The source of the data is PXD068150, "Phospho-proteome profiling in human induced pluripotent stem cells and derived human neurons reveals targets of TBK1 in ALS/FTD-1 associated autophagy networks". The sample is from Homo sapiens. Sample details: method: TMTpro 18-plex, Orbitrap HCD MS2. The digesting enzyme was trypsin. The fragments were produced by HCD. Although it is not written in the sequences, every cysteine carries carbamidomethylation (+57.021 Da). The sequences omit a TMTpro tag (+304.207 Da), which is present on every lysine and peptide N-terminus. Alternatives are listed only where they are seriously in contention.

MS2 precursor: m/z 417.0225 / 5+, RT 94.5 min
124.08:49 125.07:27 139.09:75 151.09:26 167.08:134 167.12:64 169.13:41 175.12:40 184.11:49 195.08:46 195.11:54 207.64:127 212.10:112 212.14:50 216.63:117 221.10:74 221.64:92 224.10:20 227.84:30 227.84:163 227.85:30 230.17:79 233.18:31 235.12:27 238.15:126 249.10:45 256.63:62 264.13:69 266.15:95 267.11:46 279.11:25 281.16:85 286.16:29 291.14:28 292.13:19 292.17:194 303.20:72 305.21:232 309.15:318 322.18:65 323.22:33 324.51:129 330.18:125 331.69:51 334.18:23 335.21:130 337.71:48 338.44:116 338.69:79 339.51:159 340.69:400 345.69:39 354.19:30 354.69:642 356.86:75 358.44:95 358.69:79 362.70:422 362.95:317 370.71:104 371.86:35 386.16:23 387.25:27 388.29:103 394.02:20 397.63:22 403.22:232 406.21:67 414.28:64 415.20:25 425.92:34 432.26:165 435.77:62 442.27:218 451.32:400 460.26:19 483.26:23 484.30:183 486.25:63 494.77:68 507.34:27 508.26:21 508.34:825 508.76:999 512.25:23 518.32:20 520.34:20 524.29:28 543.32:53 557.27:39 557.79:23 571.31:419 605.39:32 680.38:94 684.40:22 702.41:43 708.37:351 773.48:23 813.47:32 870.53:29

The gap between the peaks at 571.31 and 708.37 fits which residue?
They sit 137.06 apart, and that matches histidine (H) (residue mass 137.06).

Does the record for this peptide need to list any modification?
Yes, the peptide carries phosphorylation on S10.

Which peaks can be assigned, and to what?
y1 +K at 451.32 | y2 +G at 508.34 | y3 +P at 605.39 | y3^2 at 303.20 | b1 +H at 442.27 | b1^2 at 221.64 | b2 +E at 571.31 | b2^2 at 286.16 | b3 +H at 708.37 | b3^2 at 354.69 | b4^2 +P at 403.22 | b6^2 +PN at 508.76 | b6^3 at 339.51 | b7^3 +P at 371.86 | y4-H3PO4^2 at 337.71 | y5-H3PO4 at 773.48 | y5-H3PO4^2 at 387.25 | y6-H3PO4 at 870.53 | y6-H3PO4^2 at 435.77 | y7-H3PO4^2 at 484.30 | b3-H2O^2 at 345.69 | a1 at 414.28 | a2 at 543.32 | a3 at 680.38 | int PP-CO at 167.12 | int PN-CO at 184.11 | int PP at 195.11 | int PN at 212.10 | int HP at 235.12 | int EH-H2O at 249.10 | int EH at 267.11 | int PPN at 309.15 | int PPNP at 406.21 | tag ion at 305.21

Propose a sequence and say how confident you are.
HEHPPNPPVS(ph)PGK, probability 0.99

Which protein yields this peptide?
Activating transcription factor 7-interacting protein 1 (ATF7IP, Q6VMQ6), residues 664 to 676.